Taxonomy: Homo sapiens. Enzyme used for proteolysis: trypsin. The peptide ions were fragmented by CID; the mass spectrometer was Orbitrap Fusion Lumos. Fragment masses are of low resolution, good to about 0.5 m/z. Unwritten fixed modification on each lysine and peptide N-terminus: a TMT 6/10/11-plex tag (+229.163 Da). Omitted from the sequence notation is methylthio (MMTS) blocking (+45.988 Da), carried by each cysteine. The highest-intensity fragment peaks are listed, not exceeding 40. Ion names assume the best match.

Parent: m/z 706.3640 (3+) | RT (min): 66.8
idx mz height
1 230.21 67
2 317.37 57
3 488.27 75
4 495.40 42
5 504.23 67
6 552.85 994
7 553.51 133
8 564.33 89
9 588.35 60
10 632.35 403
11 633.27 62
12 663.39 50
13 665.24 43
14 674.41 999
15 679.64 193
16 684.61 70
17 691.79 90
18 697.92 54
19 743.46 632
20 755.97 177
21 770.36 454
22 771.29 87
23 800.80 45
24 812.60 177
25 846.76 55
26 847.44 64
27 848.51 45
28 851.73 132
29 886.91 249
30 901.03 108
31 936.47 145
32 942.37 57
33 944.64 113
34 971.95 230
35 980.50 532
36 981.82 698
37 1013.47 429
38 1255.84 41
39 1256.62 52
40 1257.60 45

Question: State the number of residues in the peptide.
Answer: The peptide has 15 residues.

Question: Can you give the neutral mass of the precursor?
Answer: First m/z − 1.00728, then × 3: 2116.070 Da.

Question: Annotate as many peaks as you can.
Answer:
  317.37 b1
  495.40 b5^2+
  552.85 b6^2+
  588.35 b7^2+
  632.35 b4
  633.27 b4 isotope
  674.41 b9^2+
  743.46 y11^2+
  755.97 b10^2+
  770.36 y6
  771.29 y6 isotope
  800.80 y12^2+
  812.60 b11^2+
  851.73 y13^2+
  886.91 b12^2+
  901.03 y14^2+
  936.47 b13^2+
  942.37 y8
  971.95 b14^2+
  1013.47 y9

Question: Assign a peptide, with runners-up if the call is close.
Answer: {"SVTDKDAGDYLCVAR": "99%"}

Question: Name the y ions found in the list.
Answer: y6, y8, y9, y11, y12, y13 and y14.